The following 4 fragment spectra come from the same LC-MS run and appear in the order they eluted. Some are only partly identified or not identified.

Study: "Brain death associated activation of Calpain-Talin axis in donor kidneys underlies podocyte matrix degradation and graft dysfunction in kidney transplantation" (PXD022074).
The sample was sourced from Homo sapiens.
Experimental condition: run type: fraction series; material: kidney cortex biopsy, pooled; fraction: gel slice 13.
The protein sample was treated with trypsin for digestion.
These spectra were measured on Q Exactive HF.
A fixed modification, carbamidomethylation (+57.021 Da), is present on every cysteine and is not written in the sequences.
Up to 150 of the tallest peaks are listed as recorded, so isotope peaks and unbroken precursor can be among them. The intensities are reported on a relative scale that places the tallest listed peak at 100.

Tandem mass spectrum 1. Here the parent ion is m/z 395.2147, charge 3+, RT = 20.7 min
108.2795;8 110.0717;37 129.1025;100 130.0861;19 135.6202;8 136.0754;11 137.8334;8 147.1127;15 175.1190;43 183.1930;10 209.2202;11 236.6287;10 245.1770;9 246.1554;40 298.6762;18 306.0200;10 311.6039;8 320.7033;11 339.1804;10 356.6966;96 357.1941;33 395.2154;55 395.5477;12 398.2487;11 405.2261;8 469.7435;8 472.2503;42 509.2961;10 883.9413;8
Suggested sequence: RRGVGADPEAR
Confidence: 0.90
Calculated mass: 1182.6218 Da | Explained intensity: 49% | Precursor neutral mass: 1182.622 Da
Annotation: y1 175.1190; y4^2 236.6287; y2 246.1554; b7^2 356.6966; parent^3 395.2154; parent^3 isotope 395.5477; b8^2 405.2261; b9^2 469.7435; y4 472.2503; b5-NH3 509.2961

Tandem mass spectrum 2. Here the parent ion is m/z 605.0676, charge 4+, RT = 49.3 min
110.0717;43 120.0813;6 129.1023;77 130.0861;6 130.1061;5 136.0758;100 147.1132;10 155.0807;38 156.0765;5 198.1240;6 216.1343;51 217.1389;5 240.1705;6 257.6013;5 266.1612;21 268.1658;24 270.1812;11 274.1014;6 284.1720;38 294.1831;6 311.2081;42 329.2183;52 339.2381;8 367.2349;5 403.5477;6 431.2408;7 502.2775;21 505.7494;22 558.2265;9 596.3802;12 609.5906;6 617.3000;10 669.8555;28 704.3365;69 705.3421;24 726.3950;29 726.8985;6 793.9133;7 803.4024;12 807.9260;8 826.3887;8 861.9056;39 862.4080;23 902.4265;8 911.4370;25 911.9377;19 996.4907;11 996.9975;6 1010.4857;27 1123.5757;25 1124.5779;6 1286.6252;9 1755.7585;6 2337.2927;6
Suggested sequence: SKLPGIVAEGRDDLYVSDAFHK
Confidence: 0.99
Calculated mass: 2416.2387 Da | Explained intensity: 86% | Precursor neutral mass: 2416.241 Da
Annotation: immonium H 110.0717; immonium F 120.0813; y1-H2O 129.1023; y1-NH3 130.0861; y1-H2O isotope 130.1061; immonium Y 136.0758; y1 147.1132; PG internal 155.0807; b2-H2O 198.1240; b2 216.1343; b2 isotope 217.1389; y2-H2O 266.1612; LPG internal 268.1658; GIV internal 270.1812; SDA internal 274.1014; y2 284.1720; b3-H2O 311.2081; b3 329.2183; KLP internal 339.2381; PGIV internal 367.2349; y3 431.2408; y4 502.2775; b6 596.3802; y5 617.3000; b13^2 669.8555; y6 704.3365; y6 isotope 705.3421; b14^2 726.3950; b14^2 isotope 726.8985; y7 803.4024; b15^2 807.9260; y14^2 826.3887; y15^2 861.9056; y15^2 isotope 862.4080; y16-H2O^2 902.4265; y16^2 911.4370; y16^2 isotope 911.9377; y18^2 996.4907; y18^2 isotope 996.9975

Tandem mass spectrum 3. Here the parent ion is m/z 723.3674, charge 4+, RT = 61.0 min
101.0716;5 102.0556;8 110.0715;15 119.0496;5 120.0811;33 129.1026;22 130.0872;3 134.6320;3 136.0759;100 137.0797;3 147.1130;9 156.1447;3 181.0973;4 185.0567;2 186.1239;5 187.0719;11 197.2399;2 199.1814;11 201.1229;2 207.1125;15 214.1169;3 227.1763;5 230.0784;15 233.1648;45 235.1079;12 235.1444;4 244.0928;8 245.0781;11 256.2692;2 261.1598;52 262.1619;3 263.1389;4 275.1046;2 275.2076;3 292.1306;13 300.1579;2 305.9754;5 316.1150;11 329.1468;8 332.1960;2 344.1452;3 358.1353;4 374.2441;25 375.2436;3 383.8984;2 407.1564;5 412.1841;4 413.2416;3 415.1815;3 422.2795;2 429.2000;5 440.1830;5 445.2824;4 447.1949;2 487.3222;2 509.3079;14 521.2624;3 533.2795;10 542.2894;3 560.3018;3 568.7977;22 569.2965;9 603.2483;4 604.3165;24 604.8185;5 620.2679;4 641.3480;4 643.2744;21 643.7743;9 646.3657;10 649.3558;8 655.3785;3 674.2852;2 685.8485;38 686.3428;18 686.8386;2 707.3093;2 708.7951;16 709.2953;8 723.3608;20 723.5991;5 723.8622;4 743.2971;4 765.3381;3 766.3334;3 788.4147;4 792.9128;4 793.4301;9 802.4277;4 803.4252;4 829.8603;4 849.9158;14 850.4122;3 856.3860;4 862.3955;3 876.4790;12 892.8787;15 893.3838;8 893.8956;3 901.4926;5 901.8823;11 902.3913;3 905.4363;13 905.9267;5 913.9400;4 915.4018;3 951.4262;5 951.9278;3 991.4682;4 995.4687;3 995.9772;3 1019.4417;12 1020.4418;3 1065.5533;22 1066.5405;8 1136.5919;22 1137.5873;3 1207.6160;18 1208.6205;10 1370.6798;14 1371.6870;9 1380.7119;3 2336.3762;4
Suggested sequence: LFLLADEVYQDNVYAAGSQFHSFKK
Confidence: 0.99
Calculated mass: 2889.4337 Da | Explained intensity: 73% | Precursor neutral mass: 2889.440 Da
Annotation: immonium Q 101.0716; immonium E 102.0556; immonium H 110.0715; immonium F 120.0811; y1-H2O 129.1026; y1-NH3 130.0872; immonium Y 136.0759; immonium Y isotope 137.0797; y1 147.1130; NV-CO internal 186.1239; AD internal 187.0719; LL-CO internal 199.1814; YA-CO internal 207.1125; NV internal 214.1169; LL internal 227.1763; DN internal 230.0784; a2 233.1648; YA internal 235.1079; VY-CO internal 235.1444; QD internal 244.0928; DE internal 245.0781; b2 261.1598; b2 isotope 262.1619; VY internal 263.1389; y2 275.2076; YQ internal 292.1306; LAD internal 300.1579; ADE internal 316.1150; DNV internal 329.1468; DEV internal 344.1452; QDN internal 358.1353; b3 374.2441; b3 isotope 375.2436; YQD internal 407.1564; LLAD internal 413.2416; ADEV internal 415.1815; y3 422.2795; LADE internal 429.2000; FLLA internal 445.2824; b4 487.3222; y4 509.3079; y9^2 533.2795; y10^2 568.7977; y10^2 isotope 569.2965; y11^2 604.3165; y11^2 isotope 604.8185; y5 646.3657; b6-H2O 655.3785; y12^2 685.8485; parent^4 723.3608; y6 793.4301; b7 802.4277; y15^2 849.9158; y15^2 isotope 850.4122; b8 901.4926; y16-NH3^2 905.4363; y16^2 913.9400; y17^2 995.4687; y17^2 isotope 995.9772; y9 1065.5533; y10 1136.5919; y10 isotope 1137.5873; y11 1207.6160; y11 isotope 1208.6205; y12 1370.6798; y12 isotope 1371.6870

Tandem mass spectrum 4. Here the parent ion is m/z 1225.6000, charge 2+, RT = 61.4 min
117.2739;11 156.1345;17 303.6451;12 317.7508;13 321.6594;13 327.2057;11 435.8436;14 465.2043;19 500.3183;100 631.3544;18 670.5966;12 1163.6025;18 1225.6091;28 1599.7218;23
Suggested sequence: EFSFVQLSDAYSTGSSLMPQKK
Confidence: 0.60
Precursor neutral mass: 2449.185 Da
Annotation: y4 500.3183; y5 631.3544; y11 1163.6025